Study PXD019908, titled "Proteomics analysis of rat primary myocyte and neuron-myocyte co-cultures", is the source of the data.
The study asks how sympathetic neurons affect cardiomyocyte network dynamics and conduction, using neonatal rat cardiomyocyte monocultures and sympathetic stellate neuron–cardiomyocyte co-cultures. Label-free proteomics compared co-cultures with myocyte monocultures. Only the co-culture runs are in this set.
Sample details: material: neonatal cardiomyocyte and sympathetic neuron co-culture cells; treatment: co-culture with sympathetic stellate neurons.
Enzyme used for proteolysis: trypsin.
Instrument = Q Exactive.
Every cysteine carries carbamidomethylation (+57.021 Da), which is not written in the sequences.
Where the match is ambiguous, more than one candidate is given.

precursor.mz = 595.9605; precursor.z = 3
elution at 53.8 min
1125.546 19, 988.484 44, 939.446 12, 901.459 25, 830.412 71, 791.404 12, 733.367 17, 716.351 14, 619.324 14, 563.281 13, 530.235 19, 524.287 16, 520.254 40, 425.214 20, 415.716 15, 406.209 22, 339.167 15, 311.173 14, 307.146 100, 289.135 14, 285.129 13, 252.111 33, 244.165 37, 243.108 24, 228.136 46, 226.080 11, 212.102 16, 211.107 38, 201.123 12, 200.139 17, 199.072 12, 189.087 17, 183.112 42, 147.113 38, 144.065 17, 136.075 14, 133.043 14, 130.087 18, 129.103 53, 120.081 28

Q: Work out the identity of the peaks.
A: 147.11 y1; 307.15 y2; 406.21 y3; 520.25 y4; 619.32 y5; 733.37 y6; 830.41 y7; 415.72 y7²⁺; 901.46 y8; 988.48 y9; 1125.55 y10; 563.28 y10²⁺; 228.14 b2; 129.10 y1-H2O; 130.09 y1-NH3; 289.14 y2-H2O; 716.35 y6-NH3; 211.11 b2-NH3; 339.17 b3-NH3; 939.45 b9-NH3; 200.14 a2; 212.10 int(PN); 243.11 int(NQ); 311.17 int(PNV); 425.21 int(PNVN); 524.29 int(PNVNV); 120.08 immonium F; 133.04 immonium C(cam)

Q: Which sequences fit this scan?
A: LNQASFHSAPNVNVCK [99%]

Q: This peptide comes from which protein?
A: Synaptophysin-like 1 (Sypl1, A0A8I6A9F2), residues 151 to 166 (shared; other genes: 1).

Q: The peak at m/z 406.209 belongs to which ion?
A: The peak at m/z 406.209 is the ion y3, which here means the last 3 residues (VCK), charge 1+.

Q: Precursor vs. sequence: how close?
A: By calculation the m/z is 595.9615, which means an error of -1.8 ppm.